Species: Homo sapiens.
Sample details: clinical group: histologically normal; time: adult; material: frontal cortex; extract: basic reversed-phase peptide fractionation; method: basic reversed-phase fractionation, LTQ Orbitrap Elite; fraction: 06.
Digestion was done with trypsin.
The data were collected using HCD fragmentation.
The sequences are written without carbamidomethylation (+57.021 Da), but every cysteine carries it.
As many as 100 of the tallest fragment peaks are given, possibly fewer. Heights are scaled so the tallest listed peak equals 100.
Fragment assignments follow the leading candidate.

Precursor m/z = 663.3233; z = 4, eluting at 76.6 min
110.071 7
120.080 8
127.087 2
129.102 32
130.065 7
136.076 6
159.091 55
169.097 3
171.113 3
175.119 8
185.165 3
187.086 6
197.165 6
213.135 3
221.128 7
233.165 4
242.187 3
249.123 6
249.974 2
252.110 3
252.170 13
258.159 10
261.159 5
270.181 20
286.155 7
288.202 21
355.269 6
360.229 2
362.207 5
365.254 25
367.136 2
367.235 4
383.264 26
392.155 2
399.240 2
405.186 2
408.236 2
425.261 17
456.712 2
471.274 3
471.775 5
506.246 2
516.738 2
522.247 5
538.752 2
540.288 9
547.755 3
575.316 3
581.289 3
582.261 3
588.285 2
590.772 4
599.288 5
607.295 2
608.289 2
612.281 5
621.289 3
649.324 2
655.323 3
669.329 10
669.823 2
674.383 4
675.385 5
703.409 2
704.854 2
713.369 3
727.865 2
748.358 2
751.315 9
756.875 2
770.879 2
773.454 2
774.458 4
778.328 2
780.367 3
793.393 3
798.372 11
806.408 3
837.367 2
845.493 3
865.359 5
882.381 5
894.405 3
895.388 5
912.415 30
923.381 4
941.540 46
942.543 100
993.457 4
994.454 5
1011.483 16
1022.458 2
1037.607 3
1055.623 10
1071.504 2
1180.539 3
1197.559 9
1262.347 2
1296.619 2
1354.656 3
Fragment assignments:
| m/z | ion |
|---|---|
| 175.119 | y1 |
| 288.202 | y2 |
| 425.261 | y3 |
| 213.135 | y3++ |
| 540.288 | y4 |
| 669.329 | y5 |
| 798.372 | y6 |
| 912.415 | y7 |
| 456.712 | y7++ |
| 1011.483 | y8 |
| 506.246 | y8++ |
| 1197.559 | y9 |
| 599.288 | y9++ |
| 1296.619 | y10 |
| 547.755 | b9++ |
| 621.289 | b10++ |
| 1354.656 | b11 |
| 408.236 | y3-NH3 |
| 780.367 | y6-H2O |
| 894.405 | y7-H2O |
| 895.388 | y7-NH3 |
| 994.454 | y8-NH3 |
| 1180.539 | y9-NH3 |
| 590.772 | y9-NH3++ |
| 538.752 | b9-H2O++ |
| 612.281 | b10-H2O++ |
| 360.229 | int FLV |
| 367.136 | int HND |
| 399.240 | int LVW |
| 110.071 | imm. H |
| 120.080 | imm. F |
| 159.091 | imm. W |
Shortlist:
* [+42.0106]-GIWHNDNKSFLVWVNEEDHLR, 95%
Elemental formula: C120H172N34O35; Theoretical neutral mass: 2649.2724 Da; Share of listed intensity explained: 35%; From protein: Creatine kinase M-type (CKM, P06732); Location: 216-236; Taxon: Homo sapiens